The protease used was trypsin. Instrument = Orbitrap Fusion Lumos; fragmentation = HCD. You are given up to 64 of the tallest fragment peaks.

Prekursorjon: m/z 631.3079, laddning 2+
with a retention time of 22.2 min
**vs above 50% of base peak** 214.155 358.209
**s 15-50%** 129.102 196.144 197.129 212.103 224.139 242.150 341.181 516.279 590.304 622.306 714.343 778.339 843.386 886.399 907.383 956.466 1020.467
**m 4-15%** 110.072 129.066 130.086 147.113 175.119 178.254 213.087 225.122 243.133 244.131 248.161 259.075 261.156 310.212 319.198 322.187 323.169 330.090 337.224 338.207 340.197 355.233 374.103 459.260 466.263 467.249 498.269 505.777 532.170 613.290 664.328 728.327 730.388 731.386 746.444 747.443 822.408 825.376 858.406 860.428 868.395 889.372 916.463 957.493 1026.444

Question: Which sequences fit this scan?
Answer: QLIEM(+15.99)DGTPNK 99%

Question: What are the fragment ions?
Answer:
ion	m/z
y3	358.209
a2	214.155
y8	907.383
y9	1020.467
parent-H2O++	622.306
y9-CH4SO	956.466
y1-H2O	129.102
y8-CH4SO	843.386
b2-H2O	224.139
y7	778.339
b2	242.150
y5	516.279
y3-NH3	341.181
PN internal	212.103
y7-CH4SO	714.343
b8-H2O	886.399
y1	147.113
y2	261.156
b3-NH3	338.207
y8-H2O	889.372
IE internal	243.133
y5-H2O	498.269
y3-H2O	340.197
b3	355.233
y1-NH3	130.086
b3-H2O	337.224
b4-H2O	466.263
b6-H2O	728.327
b2-NH3	225.122
y4	459.260
b4-NH3	467.249
y2-NH3	244.131

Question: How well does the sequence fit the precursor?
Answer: Calculation gives m/z 631.3083, hence an error of -0.6 ppm.

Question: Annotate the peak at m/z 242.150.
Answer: m/z 242.150 = b2; the first 2 residues (QL), charge 1+.